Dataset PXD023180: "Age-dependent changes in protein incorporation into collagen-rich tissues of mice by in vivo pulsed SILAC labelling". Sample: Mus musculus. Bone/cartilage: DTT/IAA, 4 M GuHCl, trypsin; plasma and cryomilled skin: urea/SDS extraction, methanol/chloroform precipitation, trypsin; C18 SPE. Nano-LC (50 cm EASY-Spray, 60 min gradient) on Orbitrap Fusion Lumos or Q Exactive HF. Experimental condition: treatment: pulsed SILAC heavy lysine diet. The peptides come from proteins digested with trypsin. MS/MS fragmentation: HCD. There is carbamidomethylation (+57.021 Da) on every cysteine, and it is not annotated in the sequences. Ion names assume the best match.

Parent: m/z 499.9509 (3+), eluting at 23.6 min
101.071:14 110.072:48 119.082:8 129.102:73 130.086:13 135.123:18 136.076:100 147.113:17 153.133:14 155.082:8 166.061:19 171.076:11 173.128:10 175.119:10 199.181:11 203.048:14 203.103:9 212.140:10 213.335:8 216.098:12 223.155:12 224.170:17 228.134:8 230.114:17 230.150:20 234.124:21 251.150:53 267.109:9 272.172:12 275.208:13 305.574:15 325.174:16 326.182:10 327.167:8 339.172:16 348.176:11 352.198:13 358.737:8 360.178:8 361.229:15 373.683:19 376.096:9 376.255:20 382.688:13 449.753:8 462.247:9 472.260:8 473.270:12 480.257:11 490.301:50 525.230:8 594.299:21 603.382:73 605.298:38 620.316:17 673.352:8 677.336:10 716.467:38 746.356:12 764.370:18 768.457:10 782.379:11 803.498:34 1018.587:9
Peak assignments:
m/z 147.113: y1 +K
m/z 275.208: y2 +K
m/z 376.255: y3 +T
m/z 490.301: y4 +N
m/z 603.382: y5 +I
m/z 716.467: y6 +L
m/z 358.737: y6++
m/z 803.498: y7 +S
m/z 1018.587: y9 +NT
m/z 251.150: b2 +LH
m/z 352.198: b3 +T
m/z 480.257: b4 +Q
m/z 594.299: b5 +N
m/z 348.176: b6++ +T
m/z 782.379: b7 +S
m/z 129.102: y1-H2O
m/z 130.086: y1-NH3
m/z 473.270: y4-NH3
m/z 462.247: b4-H2O
m/z 677.336: b6-H2O
m/z 339.172: b6-H2O++
m/z 764.370: b7-H2O
m/z 382.688: b7-H2O++
m/z 223.155: a2
m/z 212.140: int. TK-H2O
m/z 216.098: int. NT
m/z 228.134: int. IN
m/z 230.114: int. TQ
m/z 230.150: int. TK
m/z 101.071: immonium Q
m/z 110.072: immonium H
Best candidate: LHTQNTSLINTKK 99%
Mods: none; Formula: C64H112N20O21; Explained intensity: 58%; Cleavages seen: 11 of 12; Precursor neutral mass: 1496.831 Da; Residues the ladder does not order: L1-H2